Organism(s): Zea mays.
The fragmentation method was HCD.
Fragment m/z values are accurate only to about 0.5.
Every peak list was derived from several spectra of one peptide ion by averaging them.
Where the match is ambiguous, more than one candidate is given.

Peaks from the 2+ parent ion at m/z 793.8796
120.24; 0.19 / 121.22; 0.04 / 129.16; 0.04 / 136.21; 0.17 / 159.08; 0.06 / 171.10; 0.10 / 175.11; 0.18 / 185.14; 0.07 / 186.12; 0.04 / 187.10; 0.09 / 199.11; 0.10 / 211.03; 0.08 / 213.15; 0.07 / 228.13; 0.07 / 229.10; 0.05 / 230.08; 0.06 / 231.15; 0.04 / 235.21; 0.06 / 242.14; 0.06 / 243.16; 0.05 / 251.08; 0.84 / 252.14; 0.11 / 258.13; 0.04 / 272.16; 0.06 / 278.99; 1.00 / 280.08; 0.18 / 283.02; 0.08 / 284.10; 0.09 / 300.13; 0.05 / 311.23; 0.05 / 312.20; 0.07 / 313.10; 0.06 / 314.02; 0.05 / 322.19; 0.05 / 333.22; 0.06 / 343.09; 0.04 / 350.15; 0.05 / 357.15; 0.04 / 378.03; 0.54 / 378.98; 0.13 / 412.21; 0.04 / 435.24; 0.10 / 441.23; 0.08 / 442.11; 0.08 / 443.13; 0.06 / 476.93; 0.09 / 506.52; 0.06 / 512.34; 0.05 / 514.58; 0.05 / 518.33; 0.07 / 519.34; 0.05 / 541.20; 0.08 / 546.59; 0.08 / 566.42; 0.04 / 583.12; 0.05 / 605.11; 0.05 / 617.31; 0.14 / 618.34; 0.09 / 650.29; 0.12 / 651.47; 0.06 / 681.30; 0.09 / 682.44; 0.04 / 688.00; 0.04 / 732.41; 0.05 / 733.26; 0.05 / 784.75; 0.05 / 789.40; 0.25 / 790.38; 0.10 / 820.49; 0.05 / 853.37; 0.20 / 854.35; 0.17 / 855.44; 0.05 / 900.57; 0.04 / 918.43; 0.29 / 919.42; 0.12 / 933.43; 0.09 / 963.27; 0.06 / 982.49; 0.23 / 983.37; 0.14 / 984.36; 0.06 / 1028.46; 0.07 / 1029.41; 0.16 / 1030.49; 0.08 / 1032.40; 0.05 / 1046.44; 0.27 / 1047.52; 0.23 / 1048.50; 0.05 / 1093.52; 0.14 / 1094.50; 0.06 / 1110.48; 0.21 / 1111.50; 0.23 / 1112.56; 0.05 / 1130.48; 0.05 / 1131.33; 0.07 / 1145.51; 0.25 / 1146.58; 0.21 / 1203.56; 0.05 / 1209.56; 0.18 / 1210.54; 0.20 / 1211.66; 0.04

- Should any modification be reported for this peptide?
  Yes. What should be reported: oxidation on M10.

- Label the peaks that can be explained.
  {"y1+": 175.11, "a2+": 251.08, "b2+": 278.99, "y2+": 322.19, "a3+": 350.15, "b3+": 378.03, "b3+ 13C": 378.98, "y3+": 435.24, "y5+": 681.30, "y5+ 13C": 682.44, "y7+": 853.37, "y8+": 982.49, "y8+ 13C": 983.37, "y9-NH3+": 1093.52, "y9-NH3+ 13C": 1094.50, "y9+": 1110.48, "y10+": 1209.56}

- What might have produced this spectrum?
  DYVVQEGDVM[Oxidation]LFR
P(correct): 0.99
Not ruled out: -

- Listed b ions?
  b2 and b3.